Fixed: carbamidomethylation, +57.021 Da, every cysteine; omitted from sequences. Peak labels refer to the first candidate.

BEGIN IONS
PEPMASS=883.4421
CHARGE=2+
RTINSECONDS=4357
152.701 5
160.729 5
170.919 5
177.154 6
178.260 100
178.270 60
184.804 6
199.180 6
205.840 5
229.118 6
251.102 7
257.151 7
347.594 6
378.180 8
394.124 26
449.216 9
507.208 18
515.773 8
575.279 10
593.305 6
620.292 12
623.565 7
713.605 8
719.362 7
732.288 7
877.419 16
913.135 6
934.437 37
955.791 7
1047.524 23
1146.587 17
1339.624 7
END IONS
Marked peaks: {"251.10": "a2", "378.18": "y3", "394.12": "b3", "449.22": "y4", "507.21": "b4", "620.29": "b5", "719.36": "b6", "877.42": "y10", "934.44": "y11", "1047.52": "y12", "1146.59": "y13"}
Best candidate: DYDLLVIGGGSGGLACAK
Certainty: 90%
Modifications: only the fixed ones
Formula: C76H124N20O26S
Error: -1.1 ppm
Bonds covered: 8 of 17
Protein match: thioredoxin-disulfide reductase (NADPH) (TXNRD2, A0A096N6U2)
Protein positions: 39-56

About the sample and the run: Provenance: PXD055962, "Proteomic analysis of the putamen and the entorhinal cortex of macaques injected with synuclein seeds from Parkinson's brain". Protein digestion was performed with trypsin. Instrument: Orbitrap Fusion Lumos; fragmentation: HCD.